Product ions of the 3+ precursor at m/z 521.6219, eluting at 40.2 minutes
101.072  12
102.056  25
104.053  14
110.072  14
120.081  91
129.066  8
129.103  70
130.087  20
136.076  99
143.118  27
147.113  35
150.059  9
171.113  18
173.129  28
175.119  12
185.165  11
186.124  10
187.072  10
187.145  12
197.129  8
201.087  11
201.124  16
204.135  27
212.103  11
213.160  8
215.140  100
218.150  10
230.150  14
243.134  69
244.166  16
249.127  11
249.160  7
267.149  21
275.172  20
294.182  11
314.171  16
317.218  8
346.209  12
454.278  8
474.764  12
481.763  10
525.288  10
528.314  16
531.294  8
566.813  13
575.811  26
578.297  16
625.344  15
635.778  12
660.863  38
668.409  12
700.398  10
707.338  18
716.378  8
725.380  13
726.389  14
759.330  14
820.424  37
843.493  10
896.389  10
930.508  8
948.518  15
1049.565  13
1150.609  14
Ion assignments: 147.113 -> y1 | 204.135 -> y2 | 275.172 -> y3 | 346.209 -> y4 | 578.297 -> y6 | 707.338 -> y7 | 820.424 -> y8 | 948.518 -> y9 | 474.764 -> y9++ | 1049.565 -> y10 | 525.288 -> y10++ | 1150.609 -> y11 | 575.811 -> y11++ | 625.344 -> y12++ | 660.863 -> y13++ | 725.380 -> y14++ | 243.134 -> b2 | 314.171 -> b3 | 129.103 -> y1-H2O | 130.087 -> y1-NH3 | 186.124 -> y2-H2O | 930.508 -> y9-H2O | 716.378 -> y14-H2O++ | 215.140 -> a2 | 101.072 -> int. AG-CO | 129.066 -> int. AG | 143.118 -> int. AV-CO | 171.113 -> int. AV | 173.129 -> int. VT-CO | 201.087 -> int. EA | 201.124 -> int. VT | 230.150 -> int. TK | 102.056 -> immonium E | 104.053 -> immonium M
Peptide call: LEAVTTKLETMAAGK - 99%
Calculated mass: 1561.8385 Da; Precursor error: +3.4 ppm; Explained intensity: 61%; Backbone bonds with an ion: 13 of 14; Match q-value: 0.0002; Protein: Adenylyl cyclase-associated protein (LOC116292297, A0A6P8HGA7); Protein positions: 12-26; Order not fixed by the main ion series: T10-M11

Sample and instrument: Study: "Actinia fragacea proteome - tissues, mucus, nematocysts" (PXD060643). Sample species: Actinia fragacea. Recorded for this sample: extract: SDT buffer protein extract, trypsin digest. Protein digestion was performed with trypsin. Recorded with HCD fragmentation (instrument: Q Exactive HF).